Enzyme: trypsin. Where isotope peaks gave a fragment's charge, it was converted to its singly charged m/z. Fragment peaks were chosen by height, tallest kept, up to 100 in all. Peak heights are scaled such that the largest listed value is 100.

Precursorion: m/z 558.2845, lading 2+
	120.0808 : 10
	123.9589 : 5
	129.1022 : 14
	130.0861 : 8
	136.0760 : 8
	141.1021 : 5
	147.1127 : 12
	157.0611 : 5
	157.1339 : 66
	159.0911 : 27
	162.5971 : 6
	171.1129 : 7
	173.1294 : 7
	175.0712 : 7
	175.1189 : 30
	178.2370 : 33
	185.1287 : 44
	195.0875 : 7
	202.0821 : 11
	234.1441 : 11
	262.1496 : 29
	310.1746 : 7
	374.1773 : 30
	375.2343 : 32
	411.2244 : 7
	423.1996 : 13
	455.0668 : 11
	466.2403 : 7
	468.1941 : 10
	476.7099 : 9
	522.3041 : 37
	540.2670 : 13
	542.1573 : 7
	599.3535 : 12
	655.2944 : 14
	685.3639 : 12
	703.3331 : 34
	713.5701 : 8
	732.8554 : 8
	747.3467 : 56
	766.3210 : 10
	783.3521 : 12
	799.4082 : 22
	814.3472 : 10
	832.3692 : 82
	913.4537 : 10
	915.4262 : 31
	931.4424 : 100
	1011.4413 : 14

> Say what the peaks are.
[(147.1127, "y1 +K"), (310.1746, "y2 +Y"), (411.2244, "y3 +T"), (540.2670, "y4 +E"), (703.3331, "y5 +Y"), (832.3692, "y6 +E"), (931.4424, "y7 +V"), (185.1287, "b2 +AL"), (129.1022, "y1-H2O"), (130.0861, "y1-NH3"), (157.1339, "a2"), (136.0760, "immonium Y")]

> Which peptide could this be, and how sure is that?
ALVEYETYK, 0.99

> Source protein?
RNA-binding protein 8A (LOC118279860, A0A2H1W6J9, Spodoptera frugiperda), residues 121 to 129; it is shared, with other genes numbering 1.

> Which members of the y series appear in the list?
y1, y2, y3, y4, y5, y6 and y7.

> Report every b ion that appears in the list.
b2.

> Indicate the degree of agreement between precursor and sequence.
Error -0.2 ppm vs. calculated m/z 558.2846.